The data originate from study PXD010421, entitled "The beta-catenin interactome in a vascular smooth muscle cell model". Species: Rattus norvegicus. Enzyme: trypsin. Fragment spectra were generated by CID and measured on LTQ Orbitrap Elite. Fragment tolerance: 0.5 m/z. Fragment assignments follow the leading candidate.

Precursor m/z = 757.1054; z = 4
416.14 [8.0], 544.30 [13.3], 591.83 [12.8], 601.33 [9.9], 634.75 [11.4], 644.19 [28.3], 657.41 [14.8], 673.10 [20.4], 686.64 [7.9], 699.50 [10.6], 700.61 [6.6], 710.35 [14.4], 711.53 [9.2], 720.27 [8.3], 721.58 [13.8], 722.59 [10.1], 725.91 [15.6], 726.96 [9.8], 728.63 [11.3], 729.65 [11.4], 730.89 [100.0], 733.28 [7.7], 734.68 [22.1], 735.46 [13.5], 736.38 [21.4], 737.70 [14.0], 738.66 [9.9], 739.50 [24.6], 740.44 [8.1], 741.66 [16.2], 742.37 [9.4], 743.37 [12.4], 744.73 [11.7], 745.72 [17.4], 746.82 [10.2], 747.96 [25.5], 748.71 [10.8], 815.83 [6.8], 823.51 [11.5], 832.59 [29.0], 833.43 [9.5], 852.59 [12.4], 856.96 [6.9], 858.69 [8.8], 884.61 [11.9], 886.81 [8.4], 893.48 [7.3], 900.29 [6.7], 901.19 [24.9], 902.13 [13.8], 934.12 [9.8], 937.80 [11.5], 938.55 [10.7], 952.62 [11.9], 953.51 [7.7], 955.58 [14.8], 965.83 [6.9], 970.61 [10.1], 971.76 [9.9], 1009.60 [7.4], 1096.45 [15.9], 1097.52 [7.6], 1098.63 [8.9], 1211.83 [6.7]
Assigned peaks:
710.35  y6
823.51  y7
952.62  y8
1009.60  y9
1096.45  y10
745.72  y14(2+)
832.59  b16(2+)
901.19  b17(2+)
953.51  y8 iso1
1097.52  y10 iso1
Best match: ITSAVWGPLGEC[Carbamidomethyl]IIAGHESGELNQYSAK with a calcium ion in place of two protons (+37.947 Da); the site is not settled
Match confidence: probable
Protein: Eukaryotic translation initiation factor 3 subunit I (Eif3i, B0BNA7)
Position in protein: 149-176
Taxon: Rattus norvegicus